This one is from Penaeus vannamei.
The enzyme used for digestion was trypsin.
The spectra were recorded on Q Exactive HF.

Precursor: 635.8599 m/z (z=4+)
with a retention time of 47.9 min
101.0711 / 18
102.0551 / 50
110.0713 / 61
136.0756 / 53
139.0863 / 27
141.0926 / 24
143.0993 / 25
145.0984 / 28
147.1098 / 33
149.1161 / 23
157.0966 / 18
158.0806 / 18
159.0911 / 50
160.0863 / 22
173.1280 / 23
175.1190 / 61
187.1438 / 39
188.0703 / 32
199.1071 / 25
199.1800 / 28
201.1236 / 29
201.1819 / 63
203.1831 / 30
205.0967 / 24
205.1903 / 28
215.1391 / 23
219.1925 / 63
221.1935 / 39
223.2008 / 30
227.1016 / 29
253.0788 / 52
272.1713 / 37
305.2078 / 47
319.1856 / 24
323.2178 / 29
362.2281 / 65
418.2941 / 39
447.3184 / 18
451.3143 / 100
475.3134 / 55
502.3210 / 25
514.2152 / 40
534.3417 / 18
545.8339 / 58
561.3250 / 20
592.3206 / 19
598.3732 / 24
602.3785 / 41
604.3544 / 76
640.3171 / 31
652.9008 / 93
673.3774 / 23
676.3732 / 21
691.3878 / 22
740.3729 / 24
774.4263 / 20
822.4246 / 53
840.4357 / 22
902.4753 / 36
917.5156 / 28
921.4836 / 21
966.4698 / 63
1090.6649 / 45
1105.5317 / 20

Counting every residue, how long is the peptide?
Its length is 17 residues.

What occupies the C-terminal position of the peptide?
Arginine, i.e. R.

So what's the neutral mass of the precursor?
The m/z less the proton mass (1.00728), all multiplied by 4, is 2539.410 Da.

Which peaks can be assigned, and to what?
102.06 immonium E
159.09 immonium W
175.12 y1
272.17 y2
362.23 b1
447.32 a2
475.31 b2
502.32 y5++
545.83 y6++
602.38 y7++
604.35 b3
652.90 y8++
673.38 b4-H2O
691.39 b4
774.43 b5-H2O
921.48 b6
1090.66 y6
1105.53 b8-H2O

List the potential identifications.
[iTRAQ8plex]-GLESTEDSITISWIK[iTRAQ8plex]PR (prob. 0.99)